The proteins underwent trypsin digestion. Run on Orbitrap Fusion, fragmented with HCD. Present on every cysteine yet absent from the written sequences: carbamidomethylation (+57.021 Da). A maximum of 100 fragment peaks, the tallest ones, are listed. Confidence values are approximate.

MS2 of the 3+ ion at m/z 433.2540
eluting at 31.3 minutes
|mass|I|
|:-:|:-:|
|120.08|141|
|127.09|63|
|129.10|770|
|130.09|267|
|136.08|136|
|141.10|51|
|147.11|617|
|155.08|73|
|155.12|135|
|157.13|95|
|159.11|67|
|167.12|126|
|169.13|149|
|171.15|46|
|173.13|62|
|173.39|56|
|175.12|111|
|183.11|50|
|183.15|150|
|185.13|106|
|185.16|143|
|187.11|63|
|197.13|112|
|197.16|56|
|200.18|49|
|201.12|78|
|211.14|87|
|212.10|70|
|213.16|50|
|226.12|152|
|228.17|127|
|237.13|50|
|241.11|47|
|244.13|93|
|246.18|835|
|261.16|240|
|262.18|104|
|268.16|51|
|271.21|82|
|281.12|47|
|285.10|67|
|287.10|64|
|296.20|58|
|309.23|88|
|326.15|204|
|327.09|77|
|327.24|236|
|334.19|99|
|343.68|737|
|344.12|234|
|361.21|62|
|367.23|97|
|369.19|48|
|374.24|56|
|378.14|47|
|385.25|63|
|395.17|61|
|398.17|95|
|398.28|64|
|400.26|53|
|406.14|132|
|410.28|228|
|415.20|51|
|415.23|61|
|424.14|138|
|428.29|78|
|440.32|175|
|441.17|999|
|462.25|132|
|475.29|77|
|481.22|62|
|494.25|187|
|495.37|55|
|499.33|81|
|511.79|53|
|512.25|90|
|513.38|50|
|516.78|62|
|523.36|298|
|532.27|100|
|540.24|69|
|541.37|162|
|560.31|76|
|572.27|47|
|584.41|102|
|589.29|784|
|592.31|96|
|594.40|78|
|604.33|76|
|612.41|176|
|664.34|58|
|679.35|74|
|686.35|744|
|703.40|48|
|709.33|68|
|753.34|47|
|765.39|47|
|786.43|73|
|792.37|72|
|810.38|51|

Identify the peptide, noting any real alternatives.
KVVITAPGGNDVK
P(correct): 99%

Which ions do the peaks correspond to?
- internal PG-CO, 127.09
- y1-H2O, 129.10
- y1-NH3, 130.09
- y1, 147.11
- internal PG, 155.08
- b3-H2O++, 155.12
- internal VI-CO, 185.16
- a2, 200.18
- b2-NH3, 211.14
- internal PGG, 212.10
- internal VI, 213.16
- internal APG, 226.12
- b2, 228.17
- y2, 246.18
- b5-H2O++, 262.18
- internal GND, 287.10
- b3-H2O, 309.23
- internal PGGN, 326.15
- b3, 327.24
- y7++, 343.68
- internal GGND, 344.12
- y3, 361.21
- internal VITA, 385.25
- b4, 440.32
- internal PGGND, 441.17
- a5, 513.38
- b5-H2O, 523.36
- y5, 532.27
- internal PGGNDV, 540.24
- b5, 541.37
- y6-NH3, 572.27
- a6, 584.41
- y6, 589.29
- b6-H2O, 594.40
- b6, 612.41
- y7, 686.35

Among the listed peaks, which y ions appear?
y1, y2, y3, y5, y6 and y7.

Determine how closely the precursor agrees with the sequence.
By calculation the m/z is 433.2540, which means an error of 0.0 ppm.

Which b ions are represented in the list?
b2, b3, b4, b5 and b6.